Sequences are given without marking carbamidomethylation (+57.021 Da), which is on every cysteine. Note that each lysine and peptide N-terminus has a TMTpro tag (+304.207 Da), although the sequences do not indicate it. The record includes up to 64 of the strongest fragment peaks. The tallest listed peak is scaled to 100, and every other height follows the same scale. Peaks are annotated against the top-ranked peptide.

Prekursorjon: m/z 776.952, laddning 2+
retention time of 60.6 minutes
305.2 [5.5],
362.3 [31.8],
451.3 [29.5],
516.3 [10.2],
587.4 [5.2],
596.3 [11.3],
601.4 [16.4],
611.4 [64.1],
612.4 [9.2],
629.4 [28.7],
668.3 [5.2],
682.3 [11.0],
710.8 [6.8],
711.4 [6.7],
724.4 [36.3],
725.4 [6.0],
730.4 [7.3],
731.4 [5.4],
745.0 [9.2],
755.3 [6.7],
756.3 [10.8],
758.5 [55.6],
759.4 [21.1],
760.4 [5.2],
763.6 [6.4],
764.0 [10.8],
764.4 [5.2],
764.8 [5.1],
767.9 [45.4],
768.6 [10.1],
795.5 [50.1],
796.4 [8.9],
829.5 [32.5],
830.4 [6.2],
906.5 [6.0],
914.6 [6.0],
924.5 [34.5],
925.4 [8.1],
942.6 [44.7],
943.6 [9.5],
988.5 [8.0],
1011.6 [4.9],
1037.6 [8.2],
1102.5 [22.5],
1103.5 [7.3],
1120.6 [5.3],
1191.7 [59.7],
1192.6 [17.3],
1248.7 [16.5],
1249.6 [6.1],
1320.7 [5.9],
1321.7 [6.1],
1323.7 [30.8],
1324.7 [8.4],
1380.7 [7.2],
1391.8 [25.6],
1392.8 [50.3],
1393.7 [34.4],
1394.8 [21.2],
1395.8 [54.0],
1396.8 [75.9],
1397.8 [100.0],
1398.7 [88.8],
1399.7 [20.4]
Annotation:
y1	451.3
y2	611.4
y3	724.4
y4	795.5
y5	924.5
y6	1037.6
y8	1191.7
y8^2+	596.3
b1	362.3
b3	516.3
b4	629.4
b5	758.5
b6	829.5
b7	942.6
b8	1102.5
y5-18	906.5
y8-18^2+	587.4
a4	601.4
a5	730.4
a7	914.6
parent-18^2+	767.9
y2 M+1	612.4
y3 M+1	725.4
b5 M+1	759.4
y4 M+1	796.4
b6 M+1	830.4
y5 M+1	925.4
b7 M+1	943.6
b8 M+1	1103.5
y8 M+1	1192.6
Best hit: GPGLEALCK (very strong)
Molecular formula: C56[13C]14H119N13[15N]4O19S | Calculated monoisotopic mass: 1551.8940 Da | Bonds covered: 7 of 8 | Protein match: Transcription regulator protein BACH2 (BACH2, Q9BYV9) | Position in protein: 413-421 | Organism: Homo sapiens | Observed mass: 1551.889 Da | Residues whose order the peaks leave open: P2-G3

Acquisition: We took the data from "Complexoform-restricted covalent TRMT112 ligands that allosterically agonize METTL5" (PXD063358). The biological source of the sample is Homo sapiens. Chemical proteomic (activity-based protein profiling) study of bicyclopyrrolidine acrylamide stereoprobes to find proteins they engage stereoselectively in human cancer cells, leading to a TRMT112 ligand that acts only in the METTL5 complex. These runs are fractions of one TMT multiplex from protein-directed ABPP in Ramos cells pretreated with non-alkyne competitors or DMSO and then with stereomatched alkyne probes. Digestion of the proteins employed trypsin. How were the ions fragmented? By CID. Fragment m/z values are accurate only to about 0.5.